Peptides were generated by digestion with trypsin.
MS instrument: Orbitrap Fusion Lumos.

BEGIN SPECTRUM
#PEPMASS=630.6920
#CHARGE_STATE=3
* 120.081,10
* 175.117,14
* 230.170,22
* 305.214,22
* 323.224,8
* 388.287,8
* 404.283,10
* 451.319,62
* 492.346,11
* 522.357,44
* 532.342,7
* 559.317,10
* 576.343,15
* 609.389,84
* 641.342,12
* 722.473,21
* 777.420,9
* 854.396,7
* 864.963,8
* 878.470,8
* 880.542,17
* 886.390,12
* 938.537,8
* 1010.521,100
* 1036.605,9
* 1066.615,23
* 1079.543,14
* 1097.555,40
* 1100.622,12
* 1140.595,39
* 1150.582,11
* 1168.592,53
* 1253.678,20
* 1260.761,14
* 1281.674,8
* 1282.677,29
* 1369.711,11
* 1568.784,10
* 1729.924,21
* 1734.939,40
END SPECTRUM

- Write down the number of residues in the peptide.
  12 residues in total.

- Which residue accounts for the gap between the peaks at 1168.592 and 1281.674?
  Spacing 113.082 -> leucine or isoleucine (L/I), residue mass 113.084.

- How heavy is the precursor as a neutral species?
  1889.054 Da, found by subtracting 1.00728 from the m/z and multiplying the difference by 3.

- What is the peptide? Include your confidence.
  [TMTpro]-RDAFTDSALSAK[TMTpro]
Probability: 99%

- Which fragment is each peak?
  120.08	imm F
305.21	intact tag
451.32	y1
522.36	y2
559.32	b2-NH3
576.34	b2
609.39	y3
641.34	b9²⁺
722.47	y4
777.42	b4-NH3
878.47	b5-NH3
880.54	y6
1010.52	b6
1079.54	b7-H2O
1097.56	b7
1140.60	a8
1150.58	b8-H2O
1168.59	b8
1253.68	a9
1281.67	b9

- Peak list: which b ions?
  b2, b6, b7, b8 and b9.

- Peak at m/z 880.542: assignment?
  Ion: y6. m/z: 880.542. Corresponds to the last 6 residues (SALSAK), charge 1+.